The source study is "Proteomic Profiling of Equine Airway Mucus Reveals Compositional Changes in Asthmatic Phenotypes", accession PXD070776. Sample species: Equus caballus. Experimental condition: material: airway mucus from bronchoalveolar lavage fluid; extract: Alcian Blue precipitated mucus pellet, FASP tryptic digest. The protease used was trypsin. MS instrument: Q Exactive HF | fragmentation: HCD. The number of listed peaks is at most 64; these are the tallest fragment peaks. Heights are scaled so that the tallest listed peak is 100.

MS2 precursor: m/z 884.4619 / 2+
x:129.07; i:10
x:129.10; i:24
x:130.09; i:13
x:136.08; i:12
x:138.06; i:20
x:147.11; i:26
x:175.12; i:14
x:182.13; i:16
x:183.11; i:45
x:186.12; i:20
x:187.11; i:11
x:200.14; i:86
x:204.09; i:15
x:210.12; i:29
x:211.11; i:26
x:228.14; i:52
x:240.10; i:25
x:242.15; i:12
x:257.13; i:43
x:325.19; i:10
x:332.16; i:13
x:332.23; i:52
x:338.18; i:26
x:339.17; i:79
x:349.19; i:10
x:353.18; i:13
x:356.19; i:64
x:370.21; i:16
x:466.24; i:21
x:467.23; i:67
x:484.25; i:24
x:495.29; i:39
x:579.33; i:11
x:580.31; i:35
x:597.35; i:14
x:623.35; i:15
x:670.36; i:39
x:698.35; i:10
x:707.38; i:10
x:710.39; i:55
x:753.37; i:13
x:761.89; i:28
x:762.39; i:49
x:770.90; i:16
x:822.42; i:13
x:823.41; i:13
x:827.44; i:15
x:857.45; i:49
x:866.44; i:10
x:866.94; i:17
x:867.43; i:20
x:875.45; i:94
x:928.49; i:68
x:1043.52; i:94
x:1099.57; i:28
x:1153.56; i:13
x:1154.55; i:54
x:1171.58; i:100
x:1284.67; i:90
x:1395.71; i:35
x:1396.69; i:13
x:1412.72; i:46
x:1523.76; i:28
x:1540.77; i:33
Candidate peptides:
- QVQQLQDAFSQYK[+57.0215]K, good, 90%
Modified residues: carbamidomethylation on K13 | Formula: C78H122N22O25 | Matched intensity: 79% | Bond coverage: 12 of 13 | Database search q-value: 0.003 | Protein match: Surfactant protein D (SFTPD, A0A9L0SW71) | Position in protein: 237-250 | Precursor neutral mass: 1766.909 Da | Order not fixed by the main ion series: Q1-V2
Peak labels: [(147.11, "y1"), (332.23, "y2"), (495.29, "y3"), (623.35, "y4"), (710.39, "y5"), (857.45, "y6"), (928.49, "y7"), (1043.52, "y8"), (1171.58, "y9"), (1284.67, "y10"), (1412.72, "y11"), (1540.77, "y12"), (770.90, "y12^2"), (228.14, "b2"), (356.19, "b3"), (484.25, "b4"), (129.10, "y1-18"), (130.09, "y1-17"), (1153.56, "y9-18"), (1154.55, "y9-17"), (698.35, "y11-17^2"), (1523.76, "y12-17"), (761.89, "y12-18^2"), (762.39, "y12-17^2"), (210.12, "b2-18"), (211.11, "b2-17"), (338.18, "b3-18"), (339.17, "b3-17"), (466.24, "b4-18"), (467.23, "b4-17"), (579.33, "b5-18"), (580.31, "b5-17"), (822.42, "b7-18"), (200.14, "a2"), (875.45, "precursor-18^2"), (242.15, "internal-QL"), (257.13, "internal-QQ"), (349.19, "internal-YK[+57.0215]"), (370.21, "internal-QQL"), (136.08, "imm(Y)")]